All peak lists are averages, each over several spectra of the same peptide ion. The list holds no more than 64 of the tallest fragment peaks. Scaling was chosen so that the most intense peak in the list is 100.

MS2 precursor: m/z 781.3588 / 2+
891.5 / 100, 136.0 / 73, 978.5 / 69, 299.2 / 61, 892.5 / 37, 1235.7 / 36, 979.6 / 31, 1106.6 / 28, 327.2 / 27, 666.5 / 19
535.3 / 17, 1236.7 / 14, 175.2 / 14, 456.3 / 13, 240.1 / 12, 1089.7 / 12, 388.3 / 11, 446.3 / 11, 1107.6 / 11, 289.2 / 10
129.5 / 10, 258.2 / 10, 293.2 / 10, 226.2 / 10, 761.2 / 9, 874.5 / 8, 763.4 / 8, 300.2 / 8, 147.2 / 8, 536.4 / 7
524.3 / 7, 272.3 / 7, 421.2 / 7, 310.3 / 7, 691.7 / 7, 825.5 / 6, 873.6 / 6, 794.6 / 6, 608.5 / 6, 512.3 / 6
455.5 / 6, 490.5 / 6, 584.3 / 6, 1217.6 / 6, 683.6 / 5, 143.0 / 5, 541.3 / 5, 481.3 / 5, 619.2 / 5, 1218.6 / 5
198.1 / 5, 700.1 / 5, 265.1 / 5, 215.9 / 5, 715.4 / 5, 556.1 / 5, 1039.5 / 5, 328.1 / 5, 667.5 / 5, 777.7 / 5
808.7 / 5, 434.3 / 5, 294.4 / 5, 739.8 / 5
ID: YYEQSPQMFVNR, 0.99
Mods: none | Molecular formula: C70H100N18O21S | Calculated mass: 1560.7031 Da | Backbone bonds with an ion: 11 of 11 | Residues the ladder does not order: none
Fragment matches:
| m/z | ion |
|---|---|
| 175.2 | y1 |
| 272.3 | y2-NH3 |
| 289.2 | y2 |
| 299.2 | a2 |
| 327.2 | b2 |
| 388.3 | y3 |
| 446.3 | y7++ |
| 456.3 | b3 |
| 535.3 | y4 |
| 536.4 | y4 isotope |
| 584.3 | b4 |
| 666.5 | y5 |
| 667.5 | y5 isotope |
| 700.1 | y11++ |
| 794.6 | y6 |
| 873.6 | y7-H2O |
| 874.5 | y7-NH3 |
| 891.5 | y7 |
| 892.5 | y7 isotope |
| 978.5 | y8 |
| 979.6 | y8 isotope |
| 1089.7 | y9-NH3 |
| 1106.6 | y9 |
| 1107.6 | y9 isotope |
| 1217.6 | y10-H2O |
| 1235.7 | y10 |
| 1236.7 | y10 isotope |

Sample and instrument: Material from Zea mays was analysed. Acquired with HCD fragmentation. MS2 resolution: low (0.5 m/z tolerance).